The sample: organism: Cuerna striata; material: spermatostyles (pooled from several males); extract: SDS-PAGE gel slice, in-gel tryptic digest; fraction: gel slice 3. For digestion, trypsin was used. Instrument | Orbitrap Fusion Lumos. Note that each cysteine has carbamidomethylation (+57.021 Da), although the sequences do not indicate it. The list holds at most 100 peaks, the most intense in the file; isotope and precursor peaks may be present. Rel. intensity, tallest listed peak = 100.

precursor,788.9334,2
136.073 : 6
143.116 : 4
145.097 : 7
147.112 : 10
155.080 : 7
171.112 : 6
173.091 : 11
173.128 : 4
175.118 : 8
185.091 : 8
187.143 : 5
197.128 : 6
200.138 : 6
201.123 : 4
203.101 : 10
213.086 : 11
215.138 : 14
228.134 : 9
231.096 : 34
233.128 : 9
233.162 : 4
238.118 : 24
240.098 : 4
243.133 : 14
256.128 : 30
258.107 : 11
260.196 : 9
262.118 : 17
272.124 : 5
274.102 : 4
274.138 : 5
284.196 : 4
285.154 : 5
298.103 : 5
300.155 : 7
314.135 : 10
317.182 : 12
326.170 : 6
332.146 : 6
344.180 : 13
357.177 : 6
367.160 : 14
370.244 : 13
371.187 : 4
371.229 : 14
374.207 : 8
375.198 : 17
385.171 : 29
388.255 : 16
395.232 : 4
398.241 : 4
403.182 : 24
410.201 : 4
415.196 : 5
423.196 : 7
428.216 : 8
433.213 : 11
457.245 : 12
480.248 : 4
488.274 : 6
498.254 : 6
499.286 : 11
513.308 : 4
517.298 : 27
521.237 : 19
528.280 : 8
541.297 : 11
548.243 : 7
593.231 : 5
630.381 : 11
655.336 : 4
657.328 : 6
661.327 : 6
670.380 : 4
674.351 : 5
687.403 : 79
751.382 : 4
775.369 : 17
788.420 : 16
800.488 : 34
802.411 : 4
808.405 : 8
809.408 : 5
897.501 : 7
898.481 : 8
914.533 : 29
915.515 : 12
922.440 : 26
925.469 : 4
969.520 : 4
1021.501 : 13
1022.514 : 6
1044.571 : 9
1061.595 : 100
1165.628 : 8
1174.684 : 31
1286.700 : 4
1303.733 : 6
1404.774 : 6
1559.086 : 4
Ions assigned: 143.116 is internal IG-CO; 145.097 is a2; 147.112 is y1; 155.080 is b2-H2O; 171.112 is internal IG; 173.091 is b2; 185.091 is internal TT-H2O; 200.138 is internal NI-CO; 203.101 is internal TT; 213.086 is internal TE-H2O; 215.138 is internal EI-CO; 228.134 is internal NI; 231.096 is internal TE; 240.098 is internal EQ-H2O; 243.133 is internal EI; 256.128 is b3-H2O; 258.107 is internal EQ; 260.196 is y2; 262.118 is internal FN; 274.138 is b3; 284.196 is internal IGL; 285.154 is internal NIG; 300.155 is internal GLE; 314.135 is internal TTE-H2O; 326.170 is internal TEI-H2O; 332.146 is internal TTE; 344.180 is internal TEI; 370.244 is y3-H2O; 371.229 is y3-NH3; 385.171 is b4-H2O; 388.255 is y3; 398.241 is internal NIGL; 403.182 is b4; 428.216 is internal GLEQ; 498.254 is b5-H2O; 499.286 is y4-H2O; 517.298 is y4; 630.381 is y5; 670.380 is y6-NH3; 687.403 is y6; 800.488 is y7; 897.501 is y8-NH3; 914.533 is y8; 1044.571 is y9-NH3; 1061.595 is y9; 1174.684 is y10; 1286.700 is y11-NH3; 1303.733 is y11; 1404.774 is y12
Leading candidate: ATTEIFNIGLEQLK (high, 99%)
PTMs: none
Molecular formula: C71H117N17O23
Calculated monoisotopic mass: 1575.8508 Da
Mass error: +0.9 ppm
Intensity explained: 65%
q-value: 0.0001
Protein match: Uncharacterized protein (g.15775, A0A1B6F746)
Protein positions: 99-112
Stretches of unproven order: A1-T2